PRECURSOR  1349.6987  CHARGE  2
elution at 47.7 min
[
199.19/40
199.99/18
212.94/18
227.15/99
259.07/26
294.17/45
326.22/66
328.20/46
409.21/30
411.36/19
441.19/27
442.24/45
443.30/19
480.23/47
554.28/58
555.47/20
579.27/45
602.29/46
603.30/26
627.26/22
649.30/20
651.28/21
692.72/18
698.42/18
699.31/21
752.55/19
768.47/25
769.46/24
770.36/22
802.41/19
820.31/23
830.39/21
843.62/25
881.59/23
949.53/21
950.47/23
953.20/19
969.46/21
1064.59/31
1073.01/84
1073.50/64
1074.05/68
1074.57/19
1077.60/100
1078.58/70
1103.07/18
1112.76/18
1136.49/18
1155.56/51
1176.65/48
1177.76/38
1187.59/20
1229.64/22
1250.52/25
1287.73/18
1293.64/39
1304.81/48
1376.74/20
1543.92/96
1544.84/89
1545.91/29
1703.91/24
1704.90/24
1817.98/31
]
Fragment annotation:
- 199.19: a2
- 227.15: b2
- 294.17: y2
- 326.22: b3
- 409.21: y3
- 411.36: a4
- 480.23: y4
- 554.28: b5
- 555.47: b5 13C
- 579.27: y5
- 651.28: b6
- 752.55: b7
- 802.41: y7-H2O
- 820.31: y7
- 843.62: y16-H2O²⁺
- 881.59: b8
- 949.53: y8
- 1073.01: y20²⁺
- 1077.60: y10
- 1078.58: y10 13C
- 1155.56: b10
- 1176.65: y11
- 1177.76: y11 13C
- 1287.73: y12-NH3
- 1293.64: y24²⁺
- 1304.81: y12
- 1376.74: b13-H2O
- 1543.92: y15
- 1544.84: y15 13C
- 1703.91: y16
- 1704.90: y16 13C
- 1817.98: y17
First choice: IIVLDPTENC(cam)PAAQVGAEQIVADFK (prob. 0.99)
Molecular formula: C119H192N30O39S | Matched intensity: 62% | Bonds covered: 18 of 24 | Precursor neutral mass: 2697.383 Da | Order taken from the database: L4-D5, P11-A13, G16-A17, Q19-I20, F24-K25

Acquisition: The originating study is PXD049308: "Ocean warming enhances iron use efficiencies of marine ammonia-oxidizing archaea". The sample was taken from Nitrosopumilus maritimus SCM1. Sample conditions: strain: SCM1; material: whole cells; medium: trace metal clean medium with 1 mM ammonia. Enzyme: trypsin. What were the spectra measured on? Orbitrap Fusion. Expect fragment mass errors of up to 0.5 m/z.